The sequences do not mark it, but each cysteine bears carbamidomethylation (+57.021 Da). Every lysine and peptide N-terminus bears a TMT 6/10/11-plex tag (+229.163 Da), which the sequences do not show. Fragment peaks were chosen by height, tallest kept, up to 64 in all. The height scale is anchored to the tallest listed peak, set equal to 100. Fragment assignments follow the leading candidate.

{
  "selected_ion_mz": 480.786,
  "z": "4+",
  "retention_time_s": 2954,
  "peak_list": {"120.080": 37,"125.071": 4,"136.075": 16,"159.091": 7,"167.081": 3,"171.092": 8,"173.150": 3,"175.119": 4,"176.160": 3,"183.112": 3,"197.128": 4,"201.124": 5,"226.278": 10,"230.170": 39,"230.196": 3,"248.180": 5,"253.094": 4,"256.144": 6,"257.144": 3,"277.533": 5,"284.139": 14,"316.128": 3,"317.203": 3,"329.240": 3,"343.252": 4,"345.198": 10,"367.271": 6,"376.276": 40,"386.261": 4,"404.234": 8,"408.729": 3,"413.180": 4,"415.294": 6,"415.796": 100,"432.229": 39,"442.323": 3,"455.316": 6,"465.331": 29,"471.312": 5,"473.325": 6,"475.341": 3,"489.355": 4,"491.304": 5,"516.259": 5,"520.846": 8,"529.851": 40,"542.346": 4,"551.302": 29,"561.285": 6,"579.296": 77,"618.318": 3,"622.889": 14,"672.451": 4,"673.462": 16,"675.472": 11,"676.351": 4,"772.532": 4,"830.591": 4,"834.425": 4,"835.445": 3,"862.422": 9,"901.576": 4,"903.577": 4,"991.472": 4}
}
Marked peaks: 376.276 = y1, 367.271 = y2²⁺, 830.591 = y3, 415.796 = y3²⁺, 277.533 = y3³⁺, 465.331 = y4²⁺, 529.851 = y5²⁺, 622.889 = y6²⁺, 345.198 = b1, 432.229 = b2, 579.296 = b3, 676.351 = b4, 862.422 = b5, 991.472 = b6, 520.846 = y5-H2O²⁺, 561.285 = b3-H2O, 317.203 = a1, 404.234 = a2, 551.302 = a3, 197.128 = int VP, 256.144 = int PW-CO, 284.139 = int PW, 316.128 = int WE, 413.180 = int PWE, 455.316 = int PK, 120.080 = Imm-F, 159.091 = Imm-W, 230.170 = tag ion
Peptide: DSFPWEVPKK
Probability: 99%
Modifications: only the fixed ones; Chemical formula: C83[13C]12H145N16[15N]3O22; Explained intensity: 75%; Cleavages seen: 9 of 9; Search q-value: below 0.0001; Protein's organism: Homo sapiens; Measured neutral mass: 1919.115 Da; Order not fixed by the main ion series: none

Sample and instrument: This sample is of Homo sapiens origin. The sample: strain: SaOS-2; material: osteosarcoma cells; tmt mix: MST4 overexpression and empty vector control, three replicates each. For digestion, trypsin was used. How were the spectra acquired? On Orbitrap Fusion, using HCD.